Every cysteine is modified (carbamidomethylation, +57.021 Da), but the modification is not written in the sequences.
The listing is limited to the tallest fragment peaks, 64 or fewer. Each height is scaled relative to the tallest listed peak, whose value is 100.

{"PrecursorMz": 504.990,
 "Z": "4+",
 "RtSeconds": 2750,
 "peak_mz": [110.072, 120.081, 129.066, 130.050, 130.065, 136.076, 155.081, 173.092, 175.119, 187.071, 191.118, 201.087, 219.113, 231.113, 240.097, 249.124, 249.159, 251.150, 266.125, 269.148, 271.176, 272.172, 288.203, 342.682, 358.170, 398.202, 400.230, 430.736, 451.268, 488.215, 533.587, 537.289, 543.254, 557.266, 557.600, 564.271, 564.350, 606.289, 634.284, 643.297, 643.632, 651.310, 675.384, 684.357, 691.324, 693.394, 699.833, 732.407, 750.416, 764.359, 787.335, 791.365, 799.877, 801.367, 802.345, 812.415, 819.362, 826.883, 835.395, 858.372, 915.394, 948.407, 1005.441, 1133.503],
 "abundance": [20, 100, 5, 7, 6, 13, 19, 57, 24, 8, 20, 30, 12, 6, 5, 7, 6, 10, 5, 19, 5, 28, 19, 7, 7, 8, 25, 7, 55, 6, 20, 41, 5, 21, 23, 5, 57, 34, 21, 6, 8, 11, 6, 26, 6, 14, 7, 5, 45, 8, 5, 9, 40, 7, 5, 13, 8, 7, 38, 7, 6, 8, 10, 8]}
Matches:
1. AEFAAERDWEQFHQPR: almost certain, 99%
Monoisotopic mass: 2015.9238 Da
Backbone bonds with an ion: 12 of 15
Protein: dCTP pyrophosphatase 1 (DCTPP1, Q9H773)
Organism: Homo sapiens
Residues whose order the peaks leave open: A1-E2, R7-D8, W9-E10
Peak identities:
| m/z | ion |
|---|---|
| 175.119 | y1 |
| 272.172 | y2 |
| 400.230 | y3 |
| 537.289 | y4 |
| 269.148 | y4++ |
| 684.357 | y5 |
| 342.682 | y5++ |
| 812.415 | y6 |
| 564.271 | y8++ |
| 699.833 | y10++ |
| 764.359 | y11++ |
| 799.877 | y12++ |
| 533.587 | y12+++ |
| 835.395 | y13++ |
| 557.266 | y13+++ |
| 606.289 | y14+++ |
| 201.087 | b2 |
| 398.202 | y6-NH3++ |
| 691.324 | y10-NH3++ |
| 791.365 | y12-NH3++ |
| 826.883 | y13-NH3++ |
| 173.092 | a2 |
| 191.118 | internal FA-CO |
| 219.113 | internal FA |
| 266.125 | internal HQ |
| 110.072 | immonium H |
| 120.081 | immonium F |
| 557.600 | y13+++ M+1 |

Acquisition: Source species: Homo sapiens. Frag. method: HCD.